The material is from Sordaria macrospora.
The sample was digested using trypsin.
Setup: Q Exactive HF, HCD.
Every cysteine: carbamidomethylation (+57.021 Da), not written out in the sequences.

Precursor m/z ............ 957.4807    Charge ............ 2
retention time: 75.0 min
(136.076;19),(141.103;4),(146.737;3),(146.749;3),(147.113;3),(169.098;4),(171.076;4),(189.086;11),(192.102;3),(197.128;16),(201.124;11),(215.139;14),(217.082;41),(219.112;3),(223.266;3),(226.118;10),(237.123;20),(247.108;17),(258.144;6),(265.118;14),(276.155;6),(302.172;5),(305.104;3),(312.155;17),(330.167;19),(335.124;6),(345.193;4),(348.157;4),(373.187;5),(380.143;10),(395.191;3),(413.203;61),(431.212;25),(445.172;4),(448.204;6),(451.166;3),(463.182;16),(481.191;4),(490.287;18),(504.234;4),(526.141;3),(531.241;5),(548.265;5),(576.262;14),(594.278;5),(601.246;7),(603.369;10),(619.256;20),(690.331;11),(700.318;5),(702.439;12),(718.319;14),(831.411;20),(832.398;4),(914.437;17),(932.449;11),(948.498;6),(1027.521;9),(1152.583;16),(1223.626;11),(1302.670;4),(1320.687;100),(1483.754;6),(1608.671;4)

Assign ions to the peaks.
y12 at 1320.687, b4-H2O at 413.203, b2 at 217.082, b4 at 431.212, internal-TY-CO at 237.123, internal-PAGFMD at 619.256, Imm-Y at 136.076, b3 at 330.167, y4 at 490.287, b3-H2O at 312.155, internal-TY-H2O at 247.108, y10 at 1152.583, internal-IT-H2O at 197.128, internal-TY at 265.118, internal-IT at 215.139, b5-H2O at 576.262, y6 at 702.439, a2 at 189.086, y11 at 1223.626, y5 at 603.369, internal-PAG at 226.118, y13 at 1483.754, y2 at 276.155, y2-H2O at 258.144, y8 at 948.498, internal-PAGF at 373.187, b5 at 594.278, a3 at 302.172, y12-H2O at 1302.670, internal-PA-CO at 141.103, internal-PA at 169.098, internal-GFMD at 451.166, y1 at 147.113

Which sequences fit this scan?
TDITYPAGFMDVITIEK, 99%

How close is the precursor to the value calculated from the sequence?
Computed m/z 957.4819, giving -1.2 ppm error.

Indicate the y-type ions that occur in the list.
y1, y2, y4, y5, y6, y8, y10, y11, y12 and y13.

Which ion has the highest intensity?
The ion y12 gives the peak at m/z 1320.687; it corresponds to the last 12 residues (PAGFMDVITIEK), charge 1+.